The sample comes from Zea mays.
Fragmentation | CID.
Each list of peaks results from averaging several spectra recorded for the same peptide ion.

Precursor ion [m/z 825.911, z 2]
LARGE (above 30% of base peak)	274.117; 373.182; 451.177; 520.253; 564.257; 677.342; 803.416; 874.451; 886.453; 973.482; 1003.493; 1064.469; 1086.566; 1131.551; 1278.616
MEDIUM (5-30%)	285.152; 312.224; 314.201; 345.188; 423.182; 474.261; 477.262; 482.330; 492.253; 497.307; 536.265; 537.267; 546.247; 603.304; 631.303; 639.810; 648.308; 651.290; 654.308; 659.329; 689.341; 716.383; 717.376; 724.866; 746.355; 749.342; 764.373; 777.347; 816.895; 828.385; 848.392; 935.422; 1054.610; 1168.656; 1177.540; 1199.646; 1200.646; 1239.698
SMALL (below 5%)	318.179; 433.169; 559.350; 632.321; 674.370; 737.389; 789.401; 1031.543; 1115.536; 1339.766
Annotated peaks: 274.117 b3, 318.179 internal-AVF, 345.188 a4, 373.182 b4, 474.261 y4, 492.253 a5, 520.253 b5, 603.304 y5, 639.810 y11 2+, 648.308 b6, 689.341 y12 2+, 716.383 y6, 717.376 y6 13C, 724.866 y13 2+, 777.347 b7, 803.416 y7, 816.895 precursor-H2O 2+, 848.392 b8, 874.451 y8, 935.422 b9, 1003.493 y9, 1131.551 y10, 1177.540 b11, 1278.616 y11
Proposed peptides: {"MAAVFQEASLEAIDR": "secure"}
Calculated monoisotopic mass: 1649.8083 Da; Cleavages seen: 10 of 14